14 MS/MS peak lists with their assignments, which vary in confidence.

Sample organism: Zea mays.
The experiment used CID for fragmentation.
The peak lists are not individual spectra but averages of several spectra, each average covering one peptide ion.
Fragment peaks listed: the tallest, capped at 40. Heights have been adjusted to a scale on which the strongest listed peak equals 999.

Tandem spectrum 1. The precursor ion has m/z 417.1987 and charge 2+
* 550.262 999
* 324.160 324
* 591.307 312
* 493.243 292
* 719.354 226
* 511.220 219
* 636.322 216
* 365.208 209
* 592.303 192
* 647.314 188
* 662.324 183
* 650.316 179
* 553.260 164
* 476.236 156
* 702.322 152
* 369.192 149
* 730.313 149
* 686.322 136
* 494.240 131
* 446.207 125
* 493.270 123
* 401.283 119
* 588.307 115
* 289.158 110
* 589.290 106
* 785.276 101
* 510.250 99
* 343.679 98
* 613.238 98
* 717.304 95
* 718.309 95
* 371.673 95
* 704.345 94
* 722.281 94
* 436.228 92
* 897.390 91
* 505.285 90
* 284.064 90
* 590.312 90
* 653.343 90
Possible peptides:
  EGPGGFGGR 0.99
What each peak is:
- 289.158: y3
- 324.160: y7++
- 436.228: y4
- 493.243: y5
- 494.240: y5 iso1
- 550.262: y6
- 647.314: y7
- 704.345: y8

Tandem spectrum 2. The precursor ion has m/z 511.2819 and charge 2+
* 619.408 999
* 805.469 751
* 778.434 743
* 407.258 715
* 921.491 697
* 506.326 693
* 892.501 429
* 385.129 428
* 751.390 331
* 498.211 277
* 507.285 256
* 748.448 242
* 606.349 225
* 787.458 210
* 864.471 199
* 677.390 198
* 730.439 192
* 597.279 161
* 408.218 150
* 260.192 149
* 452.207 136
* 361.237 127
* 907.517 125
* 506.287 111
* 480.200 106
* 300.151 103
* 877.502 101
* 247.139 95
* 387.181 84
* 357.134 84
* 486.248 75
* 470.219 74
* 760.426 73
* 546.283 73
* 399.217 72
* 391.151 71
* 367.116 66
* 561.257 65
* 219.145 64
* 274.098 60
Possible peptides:
  ESGELVFLK 0.99
What each peak is:
- 219.145: internal VF-CO
- 247.139: internal VF
- 260.192: y2
- 274.098: b3
- 300.151: internal GEL
- 385.129: b4-H2O
- 387.181: internal SGEL
- 399.217: internal GELV
- 407.258: y3
- 498.211: b5-H2O
- 506.326: y4
- 597.279: b6-H2O
- 619.408: y5
- 730.439: y6-H2O
- 748.448: y6
- 787.458: y7-H2O
- 805.469: y7
- 892.501: y8

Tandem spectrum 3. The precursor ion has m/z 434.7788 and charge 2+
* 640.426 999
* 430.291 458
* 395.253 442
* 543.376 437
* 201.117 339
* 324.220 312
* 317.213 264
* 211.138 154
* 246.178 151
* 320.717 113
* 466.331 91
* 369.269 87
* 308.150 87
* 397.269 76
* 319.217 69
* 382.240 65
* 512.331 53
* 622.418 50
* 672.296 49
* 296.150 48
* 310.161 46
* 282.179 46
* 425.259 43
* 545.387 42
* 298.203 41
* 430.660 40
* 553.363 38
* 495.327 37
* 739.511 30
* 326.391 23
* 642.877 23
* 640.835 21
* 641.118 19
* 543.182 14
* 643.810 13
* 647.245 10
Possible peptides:
  EVPILAVK 0.99
What each peak is:
- 201.117: a2
- 211.138: internal PI
- 246.178: y2
- 298.203: internal ILA
- 308.150: b3-H2O
- 317.213: y3
- 320.717: y6++
- 324.220: internal PIL
- 395.253: internal PILA
- 397.269: internal ILAV
- 430.291: y4
- 543.376: y5
- 640.426: y6

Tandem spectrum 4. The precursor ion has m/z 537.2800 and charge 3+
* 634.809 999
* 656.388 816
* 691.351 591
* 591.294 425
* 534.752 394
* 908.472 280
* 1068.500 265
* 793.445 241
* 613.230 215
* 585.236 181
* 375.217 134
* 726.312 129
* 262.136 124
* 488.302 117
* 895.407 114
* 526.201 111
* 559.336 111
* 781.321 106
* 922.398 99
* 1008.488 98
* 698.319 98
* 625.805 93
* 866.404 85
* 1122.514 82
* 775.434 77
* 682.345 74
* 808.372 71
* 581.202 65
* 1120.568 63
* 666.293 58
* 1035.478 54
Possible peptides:
  EVLSLC[+57.0215]DHPALLDK 0.99
What each peak is:
- 262.136: y2
- 375.217: y3
- 488.302: y4
- 526.201: internal LC[+57.0215]DH
- 534.752: y9++
- 559.336: y5
- 591.294: y10++
- 625.805: y11-H2O++
- 634.809: y11++
- 656.388: y6
- 682.345: y12-H2O++
- 691.351: y12++
- 775.434: y7-H2O
- 793.445: y7
- 908.472: y8
- 1068.500: y9
- 1122.514: b10

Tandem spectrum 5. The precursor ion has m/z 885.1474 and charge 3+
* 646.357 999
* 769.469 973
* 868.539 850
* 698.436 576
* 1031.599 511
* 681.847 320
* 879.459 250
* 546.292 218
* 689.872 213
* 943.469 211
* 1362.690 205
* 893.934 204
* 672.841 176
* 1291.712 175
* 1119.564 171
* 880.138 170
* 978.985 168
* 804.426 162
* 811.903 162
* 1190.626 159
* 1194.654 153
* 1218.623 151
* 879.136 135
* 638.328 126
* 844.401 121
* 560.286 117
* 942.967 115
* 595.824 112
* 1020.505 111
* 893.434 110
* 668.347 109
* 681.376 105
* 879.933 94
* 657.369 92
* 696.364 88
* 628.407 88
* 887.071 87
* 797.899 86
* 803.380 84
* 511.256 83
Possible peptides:
  FKPGQVFTDVVGSPYYVAPEVLLK 0.99
What each peak is:
- 560.286: b10++
- 638.328: b12++
- 646.357: y11++
- 657.369: b6
- 672.841: b13-H2O++
- 681.847: b13++
- 689.872: y12++
- 698.436: y6
- 769.469: y7
- 803.380: b15-NH3++
- 804.426: b7
- 811.903: b15++
- 868.539: y8
- 879.136: precursor-H2O+++
- 879.459: precursor-NH3+++
- 893.434: b16++
- 893.934: b16++ iso1
- 942.967: b17++
- 943.469: b17++ iso1
- 1020.505: b9
- 1031.599: y9
- 1119.564: b10
- 1190.626: a11
- 1194.654: y10
- 1218.623: b11
- 1291.712: y11
- 1362.690: b13

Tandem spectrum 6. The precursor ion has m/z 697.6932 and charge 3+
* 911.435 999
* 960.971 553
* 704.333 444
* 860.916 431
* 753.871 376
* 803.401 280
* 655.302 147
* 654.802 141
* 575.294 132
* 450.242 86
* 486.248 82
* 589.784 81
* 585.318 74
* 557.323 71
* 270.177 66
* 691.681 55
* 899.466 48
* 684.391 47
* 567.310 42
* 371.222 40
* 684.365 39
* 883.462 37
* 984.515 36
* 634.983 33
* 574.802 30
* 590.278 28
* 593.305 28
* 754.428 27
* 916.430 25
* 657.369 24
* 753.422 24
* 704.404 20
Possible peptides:
  GIVTDVVVMYDQNTQRPR 0.99
What each peak is:
- 270.177: b3
- 371.222: b4
- 450.242: y7++
- 486.248: b5
- 557.323: a6
- 567.310: b6-H2O
- 585.318: b6
- 654.802: y10++
- 655.302: y10++ iso1
- 657.369: y5
- 684.391: b7
- 691.681: precursor-H2O+++
- 704.333: y11++
- 753.871: y12++
- 803.401: y13++
- 860.916: y14++
- 899.466: y7
- 911.435: y15++
- 960.971: y16++

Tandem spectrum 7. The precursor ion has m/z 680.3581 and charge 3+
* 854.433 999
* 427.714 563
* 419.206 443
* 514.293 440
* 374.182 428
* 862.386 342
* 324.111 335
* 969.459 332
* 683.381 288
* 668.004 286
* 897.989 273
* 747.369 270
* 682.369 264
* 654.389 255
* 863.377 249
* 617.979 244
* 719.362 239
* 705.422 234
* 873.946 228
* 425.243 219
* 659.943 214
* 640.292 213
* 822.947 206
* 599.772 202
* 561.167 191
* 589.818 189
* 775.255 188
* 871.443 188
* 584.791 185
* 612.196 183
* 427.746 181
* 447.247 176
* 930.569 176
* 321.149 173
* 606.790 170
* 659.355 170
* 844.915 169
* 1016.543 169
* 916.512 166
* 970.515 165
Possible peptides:
  GIPVAAPVFFADPQDPELR 0.60
  another sequence or form 0.40
What each peak is:
- 419.206: y7-NH3++
- 427.714: y7++
- 514.293: y4
- 705.422: b8
- 854.433: y7
- 969.459: y8

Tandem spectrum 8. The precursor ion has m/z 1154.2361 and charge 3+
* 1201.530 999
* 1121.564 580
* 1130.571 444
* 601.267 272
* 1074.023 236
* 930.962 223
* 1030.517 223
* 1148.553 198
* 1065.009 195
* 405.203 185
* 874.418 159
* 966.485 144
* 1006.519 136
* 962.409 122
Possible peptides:
  ENNHTVIVVAEGAGQDLIAQSIPAADQQDASGNK 0.90
What each peak is:
- 405.203: y4
- 601.267: y12++
- 874.418: b17++
- 930.962: b18++
- 962.409: y9
- 966.485: b19++
- 1006.519: b9
- 1030.517: b20++
- 1065.009: b21-H2O++
- 1074.023: b21++
- 1121.564: b22-H2O++
- 1130.571: b22++
- 1148.553: precursor-NH3+++
- 1201.530: y12

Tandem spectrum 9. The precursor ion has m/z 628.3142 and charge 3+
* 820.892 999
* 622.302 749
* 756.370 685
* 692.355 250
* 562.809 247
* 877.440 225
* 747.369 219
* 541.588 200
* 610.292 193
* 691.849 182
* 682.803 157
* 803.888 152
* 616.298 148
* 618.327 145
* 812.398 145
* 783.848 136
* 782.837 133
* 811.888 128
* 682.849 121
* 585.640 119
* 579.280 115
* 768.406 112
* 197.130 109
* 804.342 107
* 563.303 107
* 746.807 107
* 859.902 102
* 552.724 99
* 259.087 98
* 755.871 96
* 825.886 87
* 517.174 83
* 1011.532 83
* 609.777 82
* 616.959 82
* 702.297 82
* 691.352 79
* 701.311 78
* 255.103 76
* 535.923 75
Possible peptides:
  ELEEEELN[+0.9840]KEHELLK 0.99
What each peak is:
- 259.087: internal EE
- 517.174: internal EEEE
- 562.809: y9++
- 563.303: y9++ iso1
- 618.327: y10-H2O++
- 622.302: precursor-H2O+++
- 682.849: y11-H2O++
- 691.849: y11++
- 692.355: y11++ iso1
- 746.807: b12-H2O++
- 747.369: y12-H2O++
- 756.370: y12++
- 768.406: y6
- 811.888: y13-H2O++
- 812.398: y13-H2O++ iso1
- 820.892: y13++
- 859.902: b14-H2O++
- 877.440: y14++
- 1011.532: y8

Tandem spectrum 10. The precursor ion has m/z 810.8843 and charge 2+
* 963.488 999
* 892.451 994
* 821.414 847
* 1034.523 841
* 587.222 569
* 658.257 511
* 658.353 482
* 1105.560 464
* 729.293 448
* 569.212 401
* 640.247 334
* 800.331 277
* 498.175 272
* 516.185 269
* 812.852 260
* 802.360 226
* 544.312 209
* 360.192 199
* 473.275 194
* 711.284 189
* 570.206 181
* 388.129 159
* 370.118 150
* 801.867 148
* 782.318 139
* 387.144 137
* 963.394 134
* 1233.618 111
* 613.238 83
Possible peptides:
  EEEQAAAAYNALQGR 0.99
What each peak is:
- 360.192: y3
- 370.118: b3-H2O
- 387.144: internal EEQ
- 388.129: b3
- 473.275: y4
- 498.175: b4-H2O
- 516.185: b4
- 544.312: y5
- 569.212: b5-H2O
- 570.206: b5-H2O iso1
- 587.222: b5
- 640.247: b6-H2O
- 658.257: b6
- 658.353: y6
- 711.284: b7-H2O
- 729.293: b7
- 782.318: b8-H2O
- 800.331: b8
- 801.867: precursor-H2O++
- 802.360: precursor-NH3++
- 821.414: y7
- 892.451: y8
- 963.394: b9
- 963.488: y9
- 1034.523: y10
- 1105.560: y11
- 1233.618: y12

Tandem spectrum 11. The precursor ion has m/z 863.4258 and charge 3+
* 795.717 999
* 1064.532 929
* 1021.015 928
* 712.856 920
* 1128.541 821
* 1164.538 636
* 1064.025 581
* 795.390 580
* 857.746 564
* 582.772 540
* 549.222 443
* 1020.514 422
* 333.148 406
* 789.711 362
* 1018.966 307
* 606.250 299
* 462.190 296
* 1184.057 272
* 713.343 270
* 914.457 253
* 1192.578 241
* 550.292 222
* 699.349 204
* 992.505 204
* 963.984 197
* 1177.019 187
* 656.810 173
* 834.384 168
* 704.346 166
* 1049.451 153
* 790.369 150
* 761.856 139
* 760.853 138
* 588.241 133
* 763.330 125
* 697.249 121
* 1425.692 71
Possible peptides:
  GFQESGGVAVEHILPDSPFASTTNK 0.90
What each peak is:
- 333.148: b3
- 462.190: b4
- 549.222: b5
- 582.772: y11++
- 588.241: b6-H2O
- 606.250: b6
- 704.346: b14-NH3++
- 712.856: b14++
- 795.390: y23+++
- 795.717: y23+++ iso1
- 857.746: precursor-NH3+++
- 1020.514: y20++
- 1021.015: y20++ iso1
- 1049.451: y10-H2O
- 1064.025: y21++
- 1064.532: y21++ iso1
- 1128.541: y22++
- 1164.538: y11
- 1184.057: y23-NH3++
- 1192.578: y23++

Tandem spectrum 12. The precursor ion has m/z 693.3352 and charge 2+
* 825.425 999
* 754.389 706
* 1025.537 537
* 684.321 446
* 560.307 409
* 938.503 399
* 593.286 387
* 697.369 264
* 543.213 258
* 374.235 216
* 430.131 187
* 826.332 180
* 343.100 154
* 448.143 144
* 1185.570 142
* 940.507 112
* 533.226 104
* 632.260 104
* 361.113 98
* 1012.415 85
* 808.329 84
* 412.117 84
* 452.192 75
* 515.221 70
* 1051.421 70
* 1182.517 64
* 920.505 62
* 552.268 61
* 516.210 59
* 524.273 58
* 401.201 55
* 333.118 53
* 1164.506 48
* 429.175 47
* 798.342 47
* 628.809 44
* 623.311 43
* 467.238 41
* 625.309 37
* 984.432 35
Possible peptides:
  EAC[+57.0215]SLAGHWGLGK 0.99
What each peak is:
- 333.118: a3
- 343.100: b3-H2O
- 361.113: b3
- 374.235: y4
- 430.131: b4-H2O
- 448.143: b4
- 452.192: internal AGHW
- 543.213: b5-H2O
- 560.307: y5
- 593.286: y11++
- 628.809: y12++
- 632.260: b6
- 684.321: precursor-H2O++
- 697.369: y6
- 754.389: y7
- 798.342: a8
- 808.329: b8-H2O
- 825.425: y8
- 826.332: b8
- 938.503: y9
- 984.432: a9
- 1012.415: b9
- 1025.537: y10
- 1051.421: b10-H2O
- 1164.506: b11-H2O
- 1182.517: b11
- 1185.570: y11

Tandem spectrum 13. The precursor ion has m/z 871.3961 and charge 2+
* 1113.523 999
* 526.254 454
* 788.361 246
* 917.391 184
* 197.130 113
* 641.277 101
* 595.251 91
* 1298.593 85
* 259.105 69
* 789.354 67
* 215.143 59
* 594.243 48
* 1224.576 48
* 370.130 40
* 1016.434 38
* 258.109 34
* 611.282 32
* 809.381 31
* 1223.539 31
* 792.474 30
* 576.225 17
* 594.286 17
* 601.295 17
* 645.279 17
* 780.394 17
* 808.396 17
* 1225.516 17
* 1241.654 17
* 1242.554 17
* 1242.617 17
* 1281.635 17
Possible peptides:
  ELSNGQPVEFDGYMR 0.99
What each peak is:
- 197.130: internal PV
- 215.143: a2
- 259.105: internal SNG
- 526.254: y4
- 611.282: b6-H2O
- 641.277: y5
- 788.361: y6
- 789.354: y6 iso1
- 808.396: b8-NH3
- 917.391: y7
- 1016.434: y8
- 1113.523: y9
- 1223.539: y10-H2O
- 1224.576: y10-NH3
- 1298.593: y11

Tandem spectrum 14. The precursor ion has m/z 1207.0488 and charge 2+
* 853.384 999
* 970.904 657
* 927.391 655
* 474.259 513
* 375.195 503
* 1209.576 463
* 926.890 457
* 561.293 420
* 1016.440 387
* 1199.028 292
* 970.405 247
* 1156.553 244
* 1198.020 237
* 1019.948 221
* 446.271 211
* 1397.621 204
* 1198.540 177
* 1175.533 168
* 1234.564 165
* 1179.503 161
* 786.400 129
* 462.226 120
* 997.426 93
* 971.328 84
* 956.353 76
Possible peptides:
  FNIVSPGADM[+15.9949]SVYYPYTETDK 0.90
What each peak is:
- 375.195: b3
- 446.271: a4
- 474.259: b4
- 561.293: b5
- 786.400: b8
- 853.384: y7
- 926.890: y16++
- 927.391: y16++ iso1
- 970.405: y17++
- 1016.440: y8
- 1019.948: y18++
- 1179.503: y9
- 1198.020: precursor-H2O++
- 1198.540: precursor-NH3++
- 1199.028: precursor-NH3++ iso1
- 1234.564: b12
- 1397.621: b13